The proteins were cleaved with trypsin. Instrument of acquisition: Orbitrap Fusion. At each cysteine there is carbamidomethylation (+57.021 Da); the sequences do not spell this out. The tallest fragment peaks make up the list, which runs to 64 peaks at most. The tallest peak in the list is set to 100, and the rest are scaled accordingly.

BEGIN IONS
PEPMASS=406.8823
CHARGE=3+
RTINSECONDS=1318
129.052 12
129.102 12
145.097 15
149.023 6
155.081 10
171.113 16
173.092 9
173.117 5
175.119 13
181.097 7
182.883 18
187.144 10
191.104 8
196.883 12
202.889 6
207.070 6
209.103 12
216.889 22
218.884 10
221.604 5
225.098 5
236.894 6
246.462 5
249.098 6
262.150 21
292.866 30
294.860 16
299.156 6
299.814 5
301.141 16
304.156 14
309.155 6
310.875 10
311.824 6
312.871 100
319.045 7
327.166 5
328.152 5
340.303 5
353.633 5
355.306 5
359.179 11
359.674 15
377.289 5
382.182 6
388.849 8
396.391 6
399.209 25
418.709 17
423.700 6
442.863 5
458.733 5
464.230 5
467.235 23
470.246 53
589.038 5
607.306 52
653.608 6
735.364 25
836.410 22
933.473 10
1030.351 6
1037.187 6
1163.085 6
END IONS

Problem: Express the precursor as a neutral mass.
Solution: Take the m/z, subtract 1.00728, multiply what remains by 3, and you get 1217.625 Da.

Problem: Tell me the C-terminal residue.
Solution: R, arginine.

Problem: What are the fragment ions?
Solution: a2 at 145.097; b2-H2O at 155.081; b2 at 173.092; y1 at 175.119; y3-H2O^2 at 191.104; int(HA) at 209.103; int(HS) at 225.098; y2 at 262.150; y5^2 at 304.156; int(PTQ-H2O) at 309.155; y8^3 at 311.824; int(PTQ) at 327.166; y6-H2O^2 at 359.179; y6-NH3^2 at 359.674; y3-NH3 at 382.182; y3 at 399.209; y7^2 at 418.709; y8^2 at 467.235; y4 at 470.246; y5 at 607.306; y6 at 735.364; y7 at 836.410

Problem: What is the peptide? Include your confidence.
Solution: ATIPTQHAHSR
Match confidence: 99%